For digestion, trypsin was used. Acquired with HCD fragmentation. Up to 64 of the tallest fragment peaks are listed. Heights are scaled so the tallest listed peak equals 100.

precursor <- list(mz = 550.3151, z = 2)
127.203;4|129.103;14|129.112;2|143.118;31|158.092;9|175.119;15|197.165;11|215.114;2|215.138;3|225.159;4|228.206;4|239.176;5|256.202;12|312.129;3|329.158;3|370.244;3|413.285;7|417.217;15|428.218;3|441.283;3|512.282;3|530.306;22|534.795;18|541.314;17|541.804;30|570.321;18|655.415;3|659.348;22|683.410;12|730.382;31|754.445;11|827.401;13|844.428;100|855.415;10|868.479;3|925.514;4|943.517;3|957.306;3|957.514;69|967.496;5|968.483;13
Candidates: {"K[+14.0157]LNAELANGR": 0.45, "K[+14.0157]LNAEIANGR": 0.45}
These differ only by I and L, which have the same mass.
Precursor neutral mass: 1098.616 Da
Peak identities, assuming the first:
175.119	y1
417.217	y4
530.306	y5
659.348	y6
730.382	y7
844.428	y8
957.514	y9
256.202	b2
370.244	b3
441.283	b4
570.321	b5
683.410	b6
754.445	b7
868.479	b8
925.514	b9
158.092	y1-NH3
215.114	y2-NH3
329.158	y3-NH3
827.401	y8-NH3
239.176	b2-NH3
228.206	a2
413.285	a4
655.415	a6
541.314	precursor-H2O++
541.804	precursor-NH3++
129.112	Imm-R